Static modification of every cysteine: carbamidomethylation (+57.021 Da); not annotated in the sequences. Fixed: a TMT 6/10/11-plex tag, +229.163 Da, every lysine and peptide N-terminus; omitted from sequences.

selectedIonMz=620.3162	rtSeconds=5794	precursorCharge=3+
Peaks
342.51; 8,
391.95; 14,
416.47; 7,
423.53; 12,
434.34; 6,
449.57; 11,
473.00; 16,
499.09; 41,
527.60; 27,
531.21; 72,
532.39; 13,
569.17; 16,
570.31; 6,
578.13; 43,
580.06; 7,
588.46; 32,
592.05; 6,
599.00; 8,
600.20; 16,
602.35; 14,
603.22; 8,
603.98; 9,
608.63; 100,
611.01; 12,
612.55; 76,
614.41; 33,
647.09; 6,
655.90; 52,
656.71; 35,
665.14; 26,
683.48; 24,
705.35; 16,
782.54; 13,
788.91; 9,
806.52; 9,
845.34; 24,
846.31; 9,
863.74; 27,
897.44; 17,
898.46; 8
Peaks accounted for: 434.34 (y(4)), 531.21 (y(5) +P), 705.35 (y(7) +SS), 806.52 (y(8) +T), 416.47 (b(2) +AD), 683.48 (b(5) +PGL), 782.54 (b(6) +V), 897.44 (b(7) +D), 499.09 (b(8)²⁺ +V), 527.60 (b(9)²⁺ +G), 578.13 (b(10)²⁺ +T), 580.06 (y(12)-H2O²⁺), 612.55 (b(11)-H2O²⁺), 655.90 (b(12)-H2O²⁺), 665.14 (b(12)²⁺ or y(14)-H2O²⁺), 614.41 (prec-H2O³⁺), 532.39 (y(5) 13C), 898.46 (b(7) 13C)
Sequence: ADPGLVDVGTSSPGSDR (prob. 99%)
Modified residues: only the fixed ones; Theoretical neutral mass: 1857.9271 Da; Mass error: -0.2 ppm; Intensity explained: 55%; Bond coverage: 9 of 16; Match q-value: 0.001

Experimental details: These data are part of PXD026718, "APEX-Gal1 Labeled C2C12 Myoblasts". The sample analysed here came from Mus musculus. The sample: strain: C2C12; material: myoblast cells; treatment: APEX-galectin-1 proximity labeling; extract: streptavidin enrichment of biotinylated proteins. enzyme=trypsin. How were the spectra acquired? On Orbitrap Fusion, using CID. Expect fragment mass errors of up to 0.5 m/z.